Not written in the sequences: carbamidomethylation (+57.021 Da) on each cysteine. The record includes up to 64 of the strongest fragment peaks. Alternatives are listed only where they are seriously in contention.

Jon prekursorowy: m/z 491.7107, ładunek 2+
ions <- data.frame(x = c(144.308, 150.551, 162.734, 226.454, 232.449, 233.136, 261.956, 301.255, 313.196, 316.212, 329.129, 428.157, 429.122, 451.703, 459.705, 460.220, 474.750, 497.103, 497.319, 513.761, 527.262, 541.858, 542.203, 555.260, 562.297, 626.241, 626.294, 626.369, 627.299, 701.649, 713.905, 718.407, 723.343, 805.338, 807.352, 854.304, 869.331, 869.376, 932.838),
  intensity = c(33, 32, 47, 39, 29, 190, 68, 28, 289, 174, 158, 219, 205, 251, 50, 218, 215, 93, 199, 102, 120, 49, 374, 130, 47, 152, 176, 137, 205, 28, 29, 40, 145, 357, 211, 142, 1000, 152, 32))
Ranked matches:
1. IY[+79.9663]ANM[+15.9949]FK - probable
Modified residues: phosphorylation on Y2 and oxidation on M5
Elemental formula: C42H64N9O14PS
Mass error: +3.8 ppm
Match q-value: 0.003
Protein match: Peptidyl-prolyl cis-trans isomerase FKBP5 (FKBP5, Q13451)
Residues: 408-414
Order not shown by the fragments: M5-K7
Peaks accounted for: 869.331 is y6 | 542.203 is b4 | 428.157 is b3 | 626.294 is y5 | 329.129 is a2 | 555.260 is y4 | 562.297 is y5-CH4SO

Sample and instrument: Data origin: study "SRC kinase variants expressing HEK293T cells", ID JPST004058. Species sampled: Homo sapiens. Sample conditions: strain: HEK293T; material: cell lysate; extract: TiO2 phosphopeptide enrichment. The protease here was trypsin.